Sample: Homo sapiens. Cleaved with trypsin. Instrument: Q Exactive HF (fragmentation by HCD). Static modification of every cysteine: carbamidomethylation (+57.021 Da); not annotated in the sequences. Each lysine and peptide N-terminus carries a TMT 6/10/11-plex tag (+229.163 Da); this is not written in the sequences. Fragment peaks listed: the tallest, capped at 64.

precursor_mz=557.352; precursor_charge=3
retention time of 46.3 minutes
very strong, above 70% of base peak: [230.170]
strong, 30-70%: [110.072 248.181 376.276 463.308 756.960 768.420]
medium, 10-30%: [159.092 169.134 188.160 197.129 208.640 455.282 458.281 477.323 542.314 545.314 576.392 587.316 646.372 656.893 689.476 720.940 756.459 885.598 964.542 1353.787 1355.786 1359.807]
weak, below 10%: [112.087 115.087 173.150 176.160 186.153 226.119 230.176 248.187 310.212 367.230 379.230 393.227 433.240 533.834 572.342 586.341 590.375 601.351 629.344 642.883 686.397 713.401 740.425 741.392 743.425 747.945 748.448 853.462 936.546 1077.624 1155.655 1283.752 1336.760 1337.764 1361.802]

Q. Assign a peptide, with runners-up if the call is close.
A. PQSSRPVLLSK (0.99)

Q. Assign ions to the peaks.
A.
m/z 376.28: y1
m/z 463.31: y2
m/z 576.39: y3
m/z 689.48: y4
m/z 885.60: y6
m/z 455.28: b2
m/z 542.31: b3
m/z 629.34: b4
m/z 393.23: b5++
m/z 768.42: b5-NH3
m/z 433.24: b6-NH3++
m/z 964.54: b7-NH3
m/z 1077.62: b8-NH3
m/z 601.35: a4
m/z 310.21: int(PVL)
m/z 112.09: imm R-NH3
m/z 230.17: whole tag

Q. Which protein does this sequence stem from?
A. WD repeat and FYVE domain-containing protein 1 (WDFY1, Q8IWB7), residues 9 to 19.